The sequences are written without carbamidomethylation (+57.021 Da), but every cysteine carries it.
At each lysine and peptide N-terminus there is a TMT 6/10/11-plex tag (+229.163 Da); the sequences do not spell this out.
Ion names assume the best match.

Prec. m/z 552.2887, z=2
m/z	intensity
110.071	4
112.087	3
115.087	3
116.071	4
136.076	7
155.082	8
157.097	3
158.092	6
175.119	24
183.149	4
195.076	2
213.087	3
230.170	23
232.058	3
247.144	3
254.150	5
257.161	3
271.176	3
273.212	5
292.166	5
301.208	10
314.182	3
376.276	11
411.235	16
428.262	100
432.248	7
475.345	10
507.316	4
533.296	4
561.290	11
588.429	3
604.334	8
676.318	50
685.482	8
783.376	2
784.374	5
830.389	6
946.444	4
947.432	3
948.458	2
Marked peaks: 428.262 -> y(4), 676.318 -> b(4), 175.119 -> y(1), 230.170 -> intact tag, 411.235 -> y(4)-NH3, 561.290 -> b(3), 301.208 -> b(1), 155.082 -> int(PG), 432.248 -> b(2), 158.092 -> y(1)-NH3, 830.389 -> b(6), 254.150 -> int(PGV), 273.212 -> a(1), 533.296 -> a(3), 314.182 -> y(3)-NH3, 213.087 -> int(DP), 112.087 -> immonium R-NH3, 157.097 -> int(GV), 257.161 -> y(2)-NH3
First choice: AMEDPGVR 0.99
Precursor mass error: -1.4 ppm
Bonds covered: 6 of 7
Protein: Stalled ribosome sensor GCN1 (GCN1, Q92616)
Location: 2394-2401
Taxon: Homo sapiens
Measured neutral mass: 1102.563 Da

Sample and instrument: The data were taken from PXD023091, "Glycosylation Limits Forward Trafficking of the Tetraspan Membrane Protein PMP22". The analysed material came from Homo sapiens. Sample details: strain: HEK293; material: cell lysate; treatment: anti-myc co-immunoprecipitation (PMP22 bait); extract: anti-myc immunoprecipitate; method: TMT 6-plex, MudPIT LC-MS/MS. Digested with trypsin. Ions fragmented via HCD.